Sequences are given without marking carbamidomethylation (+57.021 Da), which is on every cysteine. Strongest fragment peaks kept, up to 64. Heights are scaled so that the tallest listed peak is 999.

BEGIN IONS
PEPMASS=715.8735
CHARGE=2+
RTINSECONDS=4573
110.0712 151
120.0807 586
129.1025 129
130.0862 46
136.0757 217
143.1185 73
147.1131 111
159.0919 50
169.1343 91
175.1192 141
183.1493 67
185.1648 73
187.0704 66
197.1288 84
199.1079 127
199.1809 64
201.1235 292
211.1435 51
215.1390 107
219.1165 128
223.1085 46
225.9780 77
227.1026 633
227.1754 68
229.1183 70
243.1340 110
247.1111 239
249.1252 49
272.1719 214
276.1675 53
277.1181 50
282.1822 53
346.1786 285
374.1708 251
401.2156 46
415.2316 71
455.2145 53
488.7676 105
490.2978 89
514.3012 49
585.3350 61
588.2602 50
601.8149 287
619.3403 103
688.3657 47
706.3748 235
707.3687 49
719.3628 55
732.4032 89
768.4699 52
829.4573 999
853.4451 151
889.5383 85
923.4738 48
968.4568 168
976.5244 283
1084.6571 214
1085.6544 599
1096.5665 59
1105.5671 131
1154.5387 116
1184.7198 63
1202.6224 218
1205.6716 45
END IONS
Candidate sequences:
* DLPEFPFALEPR (0.99)
PTMs: none | Calculated mass: 1429.7242 Da | Mass error: +5.8 ppm | Backbone bonds with an ion: 10 of 11 | Observed mass: 1429.732 Da | Specificity: one end was not made by the enzyme
Fragment matches: 829.4573 is y7 | 120.0807 is immonium F | 201.1235 is a2 | 601.8149 is y10(2+) | 976.5244 is y8 | 374.1708 is int(PEF) | 1202.6224 is y10 | 272.1719 is y2 | 175.1192 is y1 | 1105.5671 is y9 | 488.7676 is y8(2+) | 732.4032 is y6 | 415.2316 is y7(2+) | 229.1183 is b2 | 585.3350 is y5 | 455.2145 is b4 | 514.3012 is y4 | 401.2156 is y3

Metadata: The sample is from Scophthalmus maximus. Recorded for this sample: material: liver lipid droplets; time: 48 hours post-injection; treatment: PBS injection (control). Digestion was done with trypsin. Instrument: Q Exactive HF (fragmentation by HCD).